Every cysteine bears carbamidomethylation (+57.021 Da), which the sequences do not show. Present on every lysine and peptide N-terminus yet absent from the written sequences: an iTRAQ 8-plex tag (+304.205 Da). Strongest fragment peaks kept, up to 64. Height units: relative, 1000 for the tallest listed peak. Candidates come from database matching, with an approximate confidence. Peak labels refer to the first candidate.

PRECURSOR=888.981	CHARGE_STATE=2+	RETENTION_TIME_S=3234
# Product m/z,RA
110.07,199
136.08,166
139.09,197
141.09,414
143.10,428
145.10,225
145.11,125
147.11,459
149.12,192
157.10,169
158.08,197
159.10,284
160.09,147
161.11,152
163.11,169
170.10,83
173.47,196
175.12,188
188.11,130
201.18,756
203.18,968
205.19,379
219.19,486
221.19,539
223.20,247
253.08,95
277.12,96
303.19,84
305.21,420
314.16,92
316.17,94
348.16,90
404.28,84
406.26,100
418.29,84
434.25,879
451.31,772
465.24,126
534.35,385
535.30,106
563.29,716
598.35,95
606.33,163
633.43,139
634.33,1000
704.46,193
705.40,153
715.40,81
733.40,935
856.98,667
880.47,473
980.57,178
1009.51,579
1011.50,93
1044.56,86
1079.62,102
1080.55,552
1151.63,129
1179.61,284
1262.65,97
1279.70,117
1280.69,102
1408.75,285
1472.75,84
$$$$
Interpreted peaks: 305.21 = tag ion; 406.26 = a1; 434.25 = b1; 451.31 = y1; 534.35 = y2-CH4SO; 535.30 = a2; 563.29 = b2; 598.35 = y2; 606.33 = a3; 634.33 = b3; 705.40 = a4; 715.40 = b4-H2O; 733.40 = b4; 856.98 = prec-CH4SO^2; 880.47 = b5; 980.57 = y6-CH4SO; 1009.51 = b6; 1044.56 = y6; 1080.55 = b7; 1179.61 = b8; 1262.65 = b9-CH4SO; 1279.70 = y9-CH4SO
Rank 1: EEAVFEAVM(ox)K
Confidence: firm
Intensity explained: 48%
Cleavages seen: 9 of 9
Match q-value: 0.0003
Observed mass: 1775.947 Da

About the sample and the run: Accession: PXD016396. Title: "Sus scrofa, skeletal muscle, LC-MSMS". Species of origin: Sus scrofa domesticus. Sample details: run type: fraction series; strain: Duroc x Landrace x Large White crossbred; material: longissimus dorsi skeletal muscle; multiplexed diets: control (1.31% lysine), lysine deficiency (0.83% lysine), lysine rescue, pooled reference; fraction: 8. Enzyme: trypsin. The spectra come from Orbitrap Fusion, and fragmentation was by HCD.